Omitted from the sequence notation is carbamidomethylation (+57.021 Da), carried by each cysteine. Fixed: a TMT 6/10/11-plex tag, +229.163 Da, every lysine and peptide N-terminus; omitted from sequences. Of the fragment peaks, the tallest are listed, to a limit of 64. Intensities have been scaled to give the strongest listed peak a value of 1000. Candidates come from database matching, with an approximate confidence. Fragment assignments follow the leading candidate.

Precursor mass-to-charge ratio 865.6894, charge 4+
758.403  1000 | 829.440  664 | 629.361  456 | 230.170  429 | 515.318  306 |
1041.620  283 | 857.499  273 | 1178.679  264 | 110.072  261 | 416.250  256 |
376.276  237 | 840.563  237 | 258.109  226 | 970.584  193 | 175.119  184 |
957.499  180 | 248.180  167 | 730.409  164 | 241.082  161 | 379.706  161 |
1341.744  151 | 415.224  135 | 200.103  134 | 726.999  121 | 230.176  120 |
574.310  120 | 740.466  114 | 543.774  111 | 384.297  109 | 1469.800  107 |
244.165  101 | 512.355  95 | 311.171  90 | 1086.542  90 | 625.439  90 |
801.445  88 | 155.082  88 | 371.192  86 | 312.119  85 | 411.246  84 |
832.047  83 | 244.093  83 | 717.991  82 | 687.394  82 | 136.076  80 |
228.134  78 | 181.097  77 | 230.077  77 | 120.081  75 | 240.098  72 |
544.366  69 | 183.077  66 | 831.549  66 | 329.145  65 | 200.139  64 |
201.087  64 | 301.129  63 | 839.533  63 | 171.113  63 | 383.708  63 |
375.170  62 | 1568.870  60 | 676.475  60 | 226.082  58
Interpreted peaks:
175.119 y1
411.246 y3
574.310 y4
687.394 y5
857.499 y7
970.584 y8
1041.620 y9
1178.679 y10
1341.744 y11
1469.800 y12
1568.870 y13
416.250 b1
515.318 b2
629.361 b3
758.403 b4
829.440 b5
957.499 b6
1086.542 b7
730.409 a4
801.445 a5
171.113 int LG
183.077 int EA-H2O
200.103 int AQ
200.139 int NI-CO
201.087 int EA
226.082 int NE-H2O
228.134 int NI
230.077 int DN
240.098 int QE-H2O
244.093 int NE
258.109 int QE
301.129 int YH
329.145 int EAQ
375.170 int NIM(+15.99)
110.072 immonium H
136.076 immonium Y
230.170 cleaved tag
Peptide call: WVNEAQEAASSDNIM(+15.99)VQYHALGLLYHVR
Match probability: 0.99
Modified residues: oxidation on M15
Elemental formula: C151[13C]4H236N41[15N]O46S
Calculated monoisotopic mass: 3458.7244 Da
Explained intensity: 70%
Bonds covered: 18 of 27
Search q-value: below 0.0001
Source protein: Coatomer subunit gamma-1 (COPG1, Q9Y678)
Residues: 177-204
Taxon: Homo sapiens
Precursor neutral mass: 3458.728 Da
Stretches of unproven order: A8-M15, G22-L23, H26-V27

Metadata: The sample originates from Homo sapiens. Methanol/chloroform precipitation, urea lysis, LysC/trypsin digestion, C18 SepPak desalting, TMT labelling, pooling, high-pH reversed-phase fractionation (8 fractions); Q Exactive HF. Experimental condition: run type: fraction series; material: cells; fraction: 6. Peptides were produced with trypsin as the protease. Measured on Q Exactive HF (HCD).